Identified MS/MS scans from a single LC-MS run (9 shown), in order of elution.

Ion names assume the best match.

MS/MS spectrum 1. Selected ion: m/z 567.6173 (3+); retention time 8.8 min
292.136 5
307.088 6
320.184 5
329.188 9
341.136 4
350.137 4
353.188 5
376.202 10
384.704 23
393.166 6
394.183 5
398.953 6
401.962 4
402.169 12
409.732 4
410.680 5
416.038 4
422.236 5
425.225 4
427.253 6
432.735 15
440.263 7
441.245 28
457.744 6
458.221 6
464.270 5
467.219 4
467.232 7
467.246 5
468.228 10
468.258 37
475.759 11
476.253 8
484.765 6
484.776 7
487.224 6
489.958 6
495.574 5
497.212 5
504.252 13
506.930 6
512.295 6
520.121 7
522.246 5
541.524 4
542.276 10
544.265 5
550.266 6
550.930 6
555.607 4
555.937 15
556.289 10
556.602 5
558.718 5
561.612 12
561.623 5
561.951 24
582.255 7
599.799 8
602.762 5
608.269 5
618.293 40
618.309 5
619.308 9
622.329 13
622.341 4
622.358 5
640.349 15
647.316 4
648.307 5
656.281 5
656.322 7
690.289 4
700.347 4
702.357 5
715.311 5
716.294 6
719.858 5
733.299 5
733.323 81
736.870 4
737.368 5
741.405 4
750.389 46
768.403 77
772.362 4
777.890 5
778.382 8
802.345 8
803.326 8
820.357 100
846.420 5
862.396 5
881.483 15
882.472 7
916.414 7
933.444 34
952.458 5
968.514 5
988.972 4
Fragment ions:
- y4, 504.25
- y5, 618.29
- y6, 733.32
- y7, 820.36
- y7++, 410.68
- y8, 933.44
- y8++, 467.22
- y13++, 736.87
- b6, 640.35
- b7, 768.40
- b7++, 384.70
- b8, 881.48
- b8++, 441.25
- b9, 968.51
- b9++, 484.77
- b10++, 542.28
- b12++, 656.32
- b14++, 777.89
- y4-NH3, 487.22
- y6-H2O, 715.31
- y6-NH3, 716.29
- y7-H2O, 802.35
- y7-NH3, 803.33
- y7-NH3++, 402.17
- y8-NH3, 916.41
- y8-H2O++, 458.22
- y9-H2O++, 522.25
- b4-H2O, 468.26
- b6-H2O, 622.33
- b7-H2O, 750.39
- b8-NH3++, 432.74
- b9-H2O++, 475.76
- b9-NH3++, 476.25
- b12-H2O++, 647.32
- p-H2O+++, 561.61
- p-NH3+++, 561.95
- y13++ isotope, 737.37
Possible identities:
1) EVRTPGQLSDNNSRQ (prob. 0.99)
Error: +3.7 ppm | Species: Mus musculus | Observed mass: 1699.830 Da

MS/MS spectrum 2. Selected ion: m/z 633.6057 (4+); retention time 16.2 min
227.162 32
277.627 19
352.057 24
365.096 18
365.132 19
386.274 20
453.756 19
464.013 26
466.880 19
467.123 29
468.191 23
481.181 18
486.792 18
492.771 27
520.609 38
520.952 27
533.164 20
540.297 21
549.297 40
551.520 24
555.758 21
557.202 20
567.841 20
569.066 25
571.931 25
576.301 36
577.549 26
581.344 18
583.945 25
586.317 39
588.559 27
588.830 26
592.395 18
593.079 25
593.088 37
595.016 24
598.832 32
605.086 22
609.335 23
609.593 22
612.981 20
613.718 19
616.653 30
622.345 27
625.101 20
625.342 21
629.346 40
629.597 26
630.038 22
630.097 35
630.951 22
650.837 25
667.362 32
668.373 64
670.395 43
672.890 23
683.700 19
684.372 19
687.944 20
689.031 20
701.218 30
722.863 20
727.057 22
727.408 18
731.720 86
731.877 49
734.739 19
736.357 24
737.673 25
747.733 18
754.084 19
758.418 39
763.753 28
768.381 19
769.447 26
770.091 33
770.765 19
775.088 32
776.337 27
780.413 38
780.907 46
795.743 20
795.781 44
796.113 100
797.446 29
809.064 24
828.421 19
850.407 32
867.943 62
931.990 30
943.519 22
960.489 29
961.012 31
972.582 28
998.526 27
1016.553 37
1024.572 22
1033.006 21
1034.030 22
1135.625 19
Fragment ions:
- y10++, 549.30
- y11++, 598.83
- y12++, 667.36
- y13++, 731.88
- y14++, 780.41
- y14+++, 520.61
- y19+++, 689.03
- y20+++, 731.72
- b9, 972.58
- b9++, 486.79
- b12++, 668.37
- b22+++, 795.78
- y13-H2O++, 722.86
- p-NH3++++, 629.35
- p-NH3++++ isotope, 629.60
- b22+++ isotope, 796.11
Possible identities:
1) PKIKAFLSSPEHVNRPINGNGKQ (prob. 0.90)
Error: +6.7 ppm | Observed mass: 2530.394 Da

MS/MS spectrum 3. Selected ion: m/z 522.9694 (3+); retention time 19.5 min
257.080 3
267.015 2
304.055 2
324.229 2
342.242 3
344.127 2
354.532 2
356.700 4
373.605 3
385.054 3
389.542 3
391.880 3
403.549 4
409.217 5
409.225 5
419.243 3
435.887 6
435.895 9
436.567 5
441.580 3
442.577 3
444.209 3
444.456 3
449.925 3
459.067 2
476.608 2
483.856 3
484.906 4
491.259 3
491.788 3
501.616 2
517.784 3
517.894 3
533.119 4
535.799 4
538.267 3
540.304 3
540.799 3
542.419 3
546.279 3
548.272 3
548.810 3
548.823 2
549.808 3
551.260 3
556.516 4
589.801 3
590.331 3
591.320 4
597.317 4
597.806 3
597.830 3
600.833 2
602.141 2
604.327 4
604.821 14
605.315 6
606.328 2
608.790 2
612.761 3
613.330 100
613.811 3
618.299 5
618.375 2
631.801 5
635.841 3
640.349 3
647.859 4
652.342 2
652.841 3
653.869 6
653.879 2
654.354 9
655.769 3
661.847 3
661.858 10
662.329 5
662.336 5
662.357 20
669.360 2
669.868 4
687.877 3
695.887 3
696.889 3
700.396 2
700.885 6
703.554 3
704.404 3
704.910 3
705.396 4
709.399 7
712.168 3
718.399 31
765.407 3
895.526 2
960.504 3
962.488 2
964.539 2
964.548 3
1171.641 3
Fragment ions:
- y3, 342.24
- b6, 654.35
- b9++, 491.79
- b10++, 548.81
- b11++, 613.33
- b12++, 661.86
- b13++, 718.40
- y3-H2O, 324.23
- y8-H2O, 895.53
- b11-H2O++, 604.33
- b11-NH3++, 604.82
- b13-H2O++, 709.40
- int(VTNE), 444.21
Possible identities:
1) KHTSSLKVTNEPIL (prob. 0.90)
Error: +5.5 ppm | Species: Mus musculus | Observed mass: 1565.886 Da

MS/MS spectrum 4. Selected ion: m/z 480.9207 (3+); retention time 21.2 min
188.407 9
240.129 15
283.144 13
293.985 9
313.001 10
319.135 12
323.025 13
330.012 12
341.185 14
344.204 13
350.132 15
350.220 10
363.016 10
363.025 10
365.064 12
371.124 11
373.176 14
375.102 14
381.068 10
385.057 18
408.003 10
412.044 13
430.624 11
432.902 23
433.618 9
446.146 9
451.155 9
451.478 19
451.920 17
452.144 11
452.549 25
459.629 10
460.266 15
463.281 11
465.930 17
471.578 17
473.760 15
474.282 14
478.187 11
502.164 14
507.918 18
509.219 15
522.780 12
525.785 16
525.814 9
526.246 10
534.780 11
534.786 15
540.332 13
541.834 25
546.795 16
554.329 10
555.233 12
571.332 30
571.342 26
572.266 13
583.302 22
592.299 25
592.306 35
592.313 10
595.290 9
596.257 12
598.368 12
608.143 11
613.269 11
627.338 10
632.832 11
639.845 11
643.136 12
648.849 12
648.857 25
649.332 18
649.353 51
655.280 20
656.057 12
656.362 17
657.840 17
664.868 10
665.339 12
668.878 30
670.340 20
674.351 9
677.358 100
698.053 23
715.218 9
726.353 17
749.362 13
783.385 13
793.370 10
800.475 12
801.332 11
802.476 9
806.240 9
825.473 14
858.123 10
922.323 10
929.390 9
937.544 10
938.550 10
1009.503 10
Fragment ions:
- y3, 474.28
- y4, 571.33
- y5++, 350.22
- y6, 800.48
- y7, 937.54
- y8++, 534.79
- y9++, 592.31
- y10++, 648.85
- y10+++, 432.90
- y11++, 677.36
- b4, 373.18
- y7-H2O++, 460.27
- y8-H2O++, 525.79
- y9-H2O++, 583.30
- y10-H2O++, 639.85
- y7 isotope, 938.55
Possible identities:
1) SGLDMHTKPWIR (prob. 0.99)
Error: +4.1 ppm | Species: Mus musculus | Observed mass: 1439.740 Da

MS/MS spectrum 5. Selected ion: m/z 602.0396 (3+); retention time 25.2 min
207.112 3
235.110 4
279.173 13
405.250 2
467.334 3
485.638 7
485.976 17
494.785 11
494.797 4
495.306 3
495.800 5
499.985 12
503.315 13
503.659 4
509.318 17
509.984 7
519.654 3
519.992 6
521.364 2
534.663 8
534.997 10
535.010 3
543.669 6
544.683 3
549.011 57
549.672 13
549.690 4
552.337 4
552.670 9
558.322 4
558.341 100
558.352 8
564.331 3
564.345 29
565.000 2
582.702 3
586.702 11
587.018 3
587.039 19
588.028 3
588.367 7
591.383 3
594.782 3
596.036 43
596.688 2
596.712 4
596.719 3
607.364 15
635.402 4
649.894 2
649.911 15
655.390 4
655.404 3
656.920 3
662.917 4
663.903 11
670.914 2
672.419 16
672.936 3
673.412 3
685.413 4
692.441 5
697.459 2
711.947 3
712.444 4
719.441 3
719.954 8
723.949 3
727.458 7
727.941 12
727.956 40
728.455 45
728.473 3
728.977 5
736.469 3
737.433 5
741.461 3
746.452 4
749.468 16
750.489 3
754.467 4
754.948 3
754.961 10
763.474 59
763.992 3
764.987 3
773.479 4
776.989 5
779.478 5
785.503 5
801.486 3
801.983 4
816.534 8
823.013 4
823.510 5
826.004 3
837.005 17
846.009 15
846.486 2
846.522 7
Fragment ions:
- y2, 279.17
- y5, 591.38
- y7, 816.53
- y14++, 785.50
- b2, 235.11
- b9++, 494.79
- b11++, 607.36
- b12++, 663.90
- b13++, 727.96
- b14++, 763.47
- b15++, 837.01
- y13-NH3++, 727.46
- y14-NH3++, 776.99
- b12-NH3++, 655.39
- b13-NH3++, 719.44
- b14-H2O++, 754.47
- b14-NH3++, 754.96
- a2, 207.11
- p-H2O+++, 596.04
- int(PKIK), 467.33
- b13++ isotope, 728.46
Possible identities:
1) AYVARLSARPKIKAFL (prob. 0.90)
Error: +4.8 ppm | Observed mass: 1803.097 Da

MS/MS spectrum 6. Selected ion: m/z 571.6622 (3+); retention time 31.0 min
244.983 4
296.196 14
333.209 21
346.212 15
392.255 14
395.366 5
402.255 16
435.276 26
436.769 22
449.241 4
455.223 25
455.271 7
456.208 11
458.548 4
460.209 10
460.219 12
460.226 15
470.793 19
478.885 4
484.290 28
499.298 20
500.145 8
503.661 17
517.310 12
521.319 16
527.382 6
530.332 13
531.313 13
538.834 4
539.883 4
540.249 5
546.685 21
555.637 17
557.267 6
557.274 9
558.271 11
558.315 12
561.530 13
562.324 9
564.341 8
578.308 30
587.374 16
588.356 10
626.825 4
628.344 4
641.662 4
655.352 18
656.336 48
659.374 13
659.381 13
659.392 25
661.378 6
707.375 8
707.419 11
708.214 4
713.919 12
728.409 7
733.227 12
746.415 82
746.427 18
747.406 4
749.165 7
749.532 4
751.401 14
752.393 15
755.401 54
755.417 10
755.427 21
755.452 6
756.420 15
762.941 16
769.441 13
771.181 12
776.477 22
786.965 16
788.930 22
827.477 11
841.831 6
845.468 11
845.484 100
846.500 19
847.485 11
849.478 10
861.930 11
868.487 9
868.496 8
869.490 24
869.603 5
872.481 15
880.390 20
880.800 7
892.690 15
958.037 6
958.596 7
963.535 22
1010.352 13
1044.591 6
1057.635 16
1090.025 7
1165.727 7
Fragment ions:
- y5, 517.31
- y6, 588.36
- y7, 659.38
- y8, 746.42
- y9, 845.48
- y11, 1057.64
- y15++, 728.41
- b4, 460.22
- b5, 557.27
- b6, 656.34
- b7, 755.40
- b8, 868.49
- b9++, 484.29
- b15++, 762.94
- y5-H2O, 499.30
- y9-H2O, 827.48
- b5-NH3, 540.25
- a6, 628.34
- int(PVV), 296.20
Possible identities:
1) TRSDPVVIVSAARTAIG (prob. 0.99)
Error: +3.9 ppm | Species: Mus musculus | Observed mass: 1711.965 Da

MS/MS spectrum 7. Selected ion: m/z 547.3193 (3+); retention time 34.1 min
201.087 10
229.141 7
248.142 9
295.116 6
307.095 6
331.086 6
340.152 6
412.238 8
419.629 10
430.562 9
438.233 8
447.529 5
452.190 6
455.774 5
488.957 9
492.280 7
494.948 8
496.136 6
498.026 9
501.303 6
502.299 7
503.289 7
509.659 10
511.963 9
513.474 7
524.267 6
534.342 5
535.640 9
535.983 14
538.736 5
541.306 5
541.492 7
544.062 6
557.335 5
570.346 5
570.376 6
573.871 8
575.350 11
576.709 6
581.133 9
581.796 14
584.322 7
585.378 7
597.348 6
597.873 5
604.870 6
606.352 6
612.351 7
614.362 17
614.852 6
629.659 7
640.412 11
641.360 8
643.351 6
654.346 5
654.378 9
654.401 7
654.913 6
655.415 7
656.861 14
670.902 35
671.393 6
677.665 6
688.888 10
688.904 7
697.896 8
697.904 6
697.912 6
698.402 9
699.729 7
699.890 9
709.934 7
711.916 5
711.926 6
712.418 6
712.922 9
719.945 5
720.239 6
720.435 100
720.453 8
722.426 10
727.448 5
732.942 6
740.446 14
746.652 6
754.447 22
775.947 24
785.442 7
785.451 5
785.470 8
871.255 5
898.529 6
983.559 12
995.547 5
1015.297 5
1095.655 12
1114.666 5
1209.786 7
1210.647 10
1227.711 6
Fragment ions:
- y9++, 557.34
- y10, 1227.71
- y10++, 614.36
- y11++, 670.90
- y12++, 720.44
- b2, 201.09
- b11++, 641.36
- b12++, 697.90
- b13++, 754.45
- y8-NH3, 983.56
- y8-NH3++, 492.28
- y9-H2O, 1095.66
- y12-NH3++, 711.92
- y13-H2O++, 775.95
- b12-H2O++, 688.90
- b12++ isotope, 698.40
- y12-NH3++ isotope, 712.42
- y12-NH3++ 2nd isotope, 712.92
Possible identities:
1) AEVINIIKREDLLN (prob. 0.99)
Error: +3.4 ppm | Species: Mus musculus | Observed mass: 1638.936 Da

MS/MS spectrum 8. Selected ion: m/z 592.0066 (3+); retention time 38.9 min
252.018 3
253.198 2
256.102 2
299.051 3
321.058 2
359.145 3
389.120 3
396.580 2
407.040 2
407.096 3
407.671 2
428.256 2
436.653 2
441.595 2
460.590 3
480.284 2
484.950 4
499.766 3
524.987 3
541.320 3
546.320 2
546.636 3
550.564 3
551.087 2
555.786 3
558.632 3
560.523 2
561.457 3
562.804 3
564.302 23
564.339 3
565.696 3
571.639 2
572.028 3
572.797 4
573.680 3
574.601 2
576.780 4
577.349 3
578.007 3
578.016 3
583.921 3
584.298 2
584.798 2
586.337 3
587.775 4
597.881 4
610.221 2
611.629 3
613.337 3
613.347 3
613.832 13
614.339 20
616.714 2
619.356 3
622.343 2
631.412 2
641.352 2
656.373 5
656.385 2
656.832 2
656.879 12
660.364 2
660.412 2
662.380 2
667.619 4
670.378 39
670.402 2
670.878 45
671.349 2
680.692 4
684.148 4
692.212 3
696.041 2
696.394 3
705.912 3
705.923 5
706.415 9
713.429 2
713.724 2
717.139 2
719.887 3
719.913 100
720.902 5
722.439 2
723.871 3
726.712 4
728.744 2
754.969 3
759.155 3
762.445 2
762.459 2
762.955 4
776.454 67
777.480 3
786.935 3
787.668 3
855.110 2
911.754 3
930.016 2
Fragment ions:
- y7, 762.45
- b6, 613.35
- b11++, 564.30
- b12++, 613.83
- b13++, 670.38
- b14++, 719.91
- b15++, 776.45
- b11-NH3++, 555.79
- p-NH3+++, 586.34
- b12++ isotope, 614.34
- b13++ isotope, 670.88
Possible identities:
1) AARSRALQSADVIVLFG (prob. 0.90)
Error: +4.6 ppm | Species: Mus musculus | Observed mass: 1772.998 Da

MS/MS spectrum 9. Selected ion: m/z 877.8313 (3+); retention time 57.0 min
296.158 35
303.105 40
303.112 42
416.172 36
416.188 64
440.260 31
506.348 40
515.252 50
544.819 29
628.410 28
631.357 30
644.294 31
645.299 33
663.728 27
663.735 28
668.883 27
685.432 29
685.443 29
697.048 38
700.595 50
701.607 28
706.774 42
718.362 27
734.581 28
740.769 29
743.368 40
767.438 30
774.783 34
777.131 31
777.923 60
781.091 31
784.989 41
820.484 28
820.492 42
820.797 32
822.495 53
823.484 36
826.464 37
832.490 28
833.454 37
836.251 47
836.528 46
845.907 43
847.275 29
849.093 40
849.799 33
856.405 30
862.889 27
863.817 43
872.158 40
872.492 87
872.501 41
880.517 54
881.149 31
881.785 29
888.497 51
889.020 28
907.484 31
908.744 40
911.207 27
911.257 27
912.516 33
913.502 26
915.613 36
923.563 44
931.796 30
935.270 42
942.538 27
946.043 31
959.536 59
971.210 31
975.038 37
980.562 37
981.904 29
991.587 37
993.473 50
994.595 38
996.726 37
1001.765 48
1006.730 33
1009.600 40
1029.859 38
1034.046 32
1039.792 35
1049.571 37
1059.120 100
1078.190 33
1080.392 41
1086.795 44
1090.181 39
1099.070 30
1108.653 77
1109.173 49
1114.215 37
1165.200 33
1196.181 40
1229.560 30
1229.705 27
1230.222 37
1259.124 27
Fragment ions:
- y6, 628.41
- y7, 685.43
- y8, 822.50
- y9++, 440.26
- y10, 980.56
- y19++, 994.60
- y20++, 1059.12
- y21++, 1108.65
- y22++, 1165.20
- y22+++, 777.13
- y23++, 1229.71
- b2, 303.11
- b3, 416.19
- b4, 515.25
- b5, 644.29
- b6, 743.37
- b14++, 826.46
- p-NH3+++, 872.16
- p-NH3+++ isotope, 872.49
Possible identities:
1) (ac)-MELVEVLKRGVQQVTGHGGLRGLL (prob. 0.90)
Error: +1.2 ppm | Species: Mus musculus | Observed mass: 2630.472 Da

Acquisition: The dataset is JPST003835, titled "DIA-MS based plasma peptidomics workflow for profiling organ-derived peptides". Sample from Mus musculus. Experimental condition: material: liver; extract: endogenous peptide extract. Measurement was carried out with no protease digestion. Instrument: timsTOF HT.